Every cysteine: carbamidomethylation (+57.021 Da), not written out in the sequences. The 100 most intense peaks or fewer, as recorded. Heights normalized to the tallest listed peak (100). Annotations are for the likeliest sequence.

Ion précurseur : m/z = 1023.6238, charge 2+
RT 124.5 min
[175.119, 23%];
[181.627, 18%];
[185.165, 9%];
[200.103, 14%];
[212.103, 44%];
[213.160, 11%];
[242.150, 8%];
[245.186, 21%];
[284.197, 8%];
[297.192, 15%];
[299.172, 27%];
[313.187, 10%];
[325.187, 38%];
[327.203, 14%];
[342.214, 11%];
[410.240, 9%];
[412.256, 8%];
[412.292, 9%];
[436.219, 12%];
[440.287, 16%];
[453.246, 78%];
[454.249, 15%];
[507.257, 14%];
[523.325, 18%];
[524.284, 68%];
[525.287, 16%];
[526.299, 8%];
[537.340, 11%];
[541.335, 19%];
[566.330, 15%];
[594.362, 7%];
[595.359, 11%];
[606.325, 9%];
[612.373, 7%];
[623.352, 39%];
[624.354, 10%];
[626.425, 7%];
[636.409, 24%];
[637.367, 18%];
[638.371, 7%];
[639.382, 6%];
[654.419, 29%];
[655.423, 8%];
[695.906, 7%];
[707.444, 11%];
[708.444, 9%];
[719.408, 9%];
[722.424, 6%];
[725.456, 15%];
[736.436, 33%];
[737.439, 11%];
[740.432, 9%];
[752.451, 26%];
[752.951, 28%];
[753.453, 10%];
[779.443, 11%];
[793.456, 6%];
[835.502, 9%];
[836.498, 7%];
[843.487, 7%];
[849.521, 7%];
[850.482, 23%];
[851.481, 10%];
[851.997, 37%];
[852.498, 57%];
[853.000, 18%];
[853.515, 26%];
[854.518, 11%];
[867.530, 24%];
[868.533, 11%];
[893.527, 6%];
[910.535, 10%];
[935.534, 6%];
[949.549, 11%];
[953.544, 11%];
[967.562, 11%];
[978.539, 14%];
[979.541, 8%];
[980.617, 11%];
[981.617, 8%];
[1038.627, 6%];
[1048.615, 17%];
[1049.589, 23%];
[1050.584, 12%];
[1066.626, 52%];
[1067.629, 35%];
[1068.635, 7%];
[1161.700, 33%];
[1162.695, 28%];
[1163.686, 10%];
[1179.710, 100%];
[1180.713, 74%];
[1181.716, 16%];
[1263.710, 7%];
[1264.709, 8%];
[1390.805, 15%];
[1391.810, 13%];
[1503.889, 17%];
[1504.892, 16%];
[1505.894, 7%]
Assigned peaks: 245.186 is y2 | 284.197 is b3 | 299.172 is internal QAV | 313.187 is internal IAQ | 325.187 is internal LPN | 327.203 is internal LGGV | 412.256 is internal IQAV | 412.292 is a5 | 440.287 is b5 | 453.246 is internal PNIQ | 454.249 is internal PNIQ 13C | 523.325 is b6-18 | 524.284 is internal PNIQA | 525.287 is internal PNIQA 13C | 541.335 is b6 | 623.352 is internal PNIQAV | 624.354 is internal PNIQAV 13C | 626.425 is a7 | 636.409 is b7-18 | 654.419 is b7 | 655.423 is b7 13C | 707.444 is b8-18 | 708.444 is b8-18 13C | 725.456 is b8 | 835.502 is b9-18 | 836.498 is b9-18 13C | 853.515 is b9 | 854.518 is b9 13C | 867.530 is y8 | 868.533 is y8 13C | 910.535 is b10 | 949.549 is b11-18 | 967.562 is b11 | 980.617 is y9 | 981.617 is y9 13C | 1038.627 is a12 | 1048.615 is b12-18 | 1066.626 is b12 | 1067.629 is b12 13C | 1068.635 is b12 13C2 | 1161.700 is b13-18 | 1162.695 is b13-18 13C | 1179.710 is b13 | 1180.713 is b13 13C | 1181.716 is b13 13C2 | 1390.805 is b15 | 1391.810 is b15 13C | 1503.889 is b16 | 1504.892 is b16 13C | 1505.894 is b16 13C2
Interpretation: LLGGVTIAQGGVLPNIQAVLL (confident, 99%)
Modified residues: none
Chemical formula: C94H164N24O26
Precursor error: +4.0 ppm
Share of listed intensity explained: 61%
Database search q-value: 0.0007
Measured neutral mass: 2045.233 Da
Termini: one end was not made by the enzyme
Residues whose order the peaks leave open: L1-G3, G4-V5, P14-N15, Q17-V19

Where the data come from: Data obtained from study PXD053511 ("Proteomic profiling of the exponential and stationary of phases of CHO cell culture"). Taxonomy: Cricetulus griseus. Sample conditions: strain: CHO-K1GS (non-antibody producing); material: cell pellet; medium: CD FortiCHO with 4 mM L-glutamine; treatment: cycloheximide before harvest; dose: 100 µg/ml for 5 min; time: 96 h (exponential phase). Digestion was done with trypsin. MS instrument: Orbitrap Eclipse | fragmentation: HCD.